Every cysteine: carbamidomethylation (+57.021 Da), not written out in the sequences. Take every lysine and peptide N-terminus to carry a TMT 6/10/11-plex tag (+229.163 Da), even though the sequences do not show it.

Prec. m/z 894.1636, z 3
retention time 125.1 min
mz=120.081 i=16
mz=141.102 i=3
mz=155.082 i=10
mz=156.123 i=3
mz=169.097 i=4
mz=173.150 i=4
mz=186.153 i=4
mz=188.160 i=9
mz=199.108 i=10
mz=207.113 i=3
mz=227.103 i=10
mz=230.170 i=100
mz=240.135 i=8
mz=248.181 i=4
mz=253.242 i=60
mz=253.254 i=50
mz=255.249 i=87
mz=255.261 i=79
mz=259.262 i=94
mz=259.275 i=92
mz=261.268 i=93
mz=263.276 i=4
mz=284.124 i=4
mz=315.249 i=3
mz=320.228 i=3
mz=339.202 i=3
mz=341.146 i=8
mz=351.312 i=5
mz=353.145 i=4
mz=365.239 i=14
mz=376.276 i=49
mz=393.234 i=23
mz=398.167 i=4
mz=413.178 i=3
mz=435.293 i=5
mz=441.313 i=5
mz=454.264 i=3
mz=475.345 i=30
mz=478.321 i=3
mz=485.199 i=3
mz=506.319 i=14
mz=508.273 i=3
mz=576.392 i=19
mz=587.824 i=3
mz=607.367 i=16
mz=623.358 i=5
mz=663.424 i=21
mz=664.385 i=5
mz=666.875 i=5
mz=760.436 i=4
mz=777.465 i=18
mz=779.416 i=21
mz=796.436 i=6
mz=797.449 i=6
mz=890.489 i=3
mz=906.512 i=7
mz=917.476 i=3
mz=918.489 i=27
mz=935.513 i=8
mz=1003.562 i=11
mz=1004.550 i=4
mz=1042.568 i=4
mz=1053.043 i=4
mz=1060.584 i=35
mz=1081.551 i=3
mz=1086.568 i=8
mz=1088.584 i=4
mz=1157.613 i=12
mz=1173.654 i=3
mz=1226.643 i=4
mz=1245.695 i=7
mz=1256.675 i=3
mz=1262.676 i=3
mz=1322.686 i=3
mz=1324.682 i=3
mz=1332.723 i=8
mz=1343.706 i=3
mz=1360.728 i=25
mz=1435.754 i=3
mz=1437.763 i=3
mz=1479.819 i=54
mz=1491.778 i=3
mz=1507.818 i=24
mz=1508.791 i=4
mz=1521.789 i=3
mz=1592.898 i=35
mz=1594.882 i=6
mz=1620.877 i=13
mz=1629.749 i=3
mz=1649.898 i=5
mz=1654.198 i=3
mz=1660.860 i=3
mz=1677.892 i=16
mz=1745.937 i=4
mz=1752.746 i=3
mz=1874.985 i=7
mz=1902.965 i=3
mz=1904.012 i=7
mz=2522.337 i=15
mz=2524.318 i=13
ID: YLTGDRPAAVSFIGPENSTVK
Probability: 0.99
Elemental formula: C115[13C]8H196N28[15N]2O36 | Theoretical neutral mass: 2679.4638 Da | Error: +1.9 ppm | Matched intensity: 46% | Bond coverage: 17 of 20 | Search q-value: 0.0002 | Observed mass: 2679.469 Da
Identified fragments: immonium F (120.081), intact tag (230.170), internal PAA (240.135), internal GPE (284.124), internal PAAV (339.202), internal PEN (341.146), a1 (365.239), y1 (376.276), b1 (393.234), internal GPEN (398.167), y2 (475.345), a2 (478.321), b2 (506.319), b7-NH3++ (508.273), y3 (576.392), b9++ (587.824), b3 (607.367), y4 (663.424), b4 (664.385), y5-NH3 (760.436), y5 (777.465), b5 (779.416), y6 (906.512), b6-NH3 (918.489), b6 (935.513), y7 (1003.562), y8-H2O (1042.568), b18++ (1053.043), y8 (1060.584), b8-NH3 (1086.568), b9-NH3 (1157.613), y9 (1173.654), b10-NH3 (1256.675), b11-NH3 (1343.706), b11 (1360.728), a12 (1479.819), b12 (1507.818), a13 (1592.898), b13 (1620.877), b14 (1677.892), y15 (1745.937), b16 (1904.012)

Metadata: The analysed material came from Mytilus galloprovincialis. Experimental condition: material: oocytes; multiplexed conditions: seawater control, DMSO 1.5 M, ethylene glycol 1.5 M, each cryoprotectant with flash freezing or monitored slow freezing; fraction: 6. Protease for the digest: trypsin. Data were collected on LTQ Orbitrap Elite.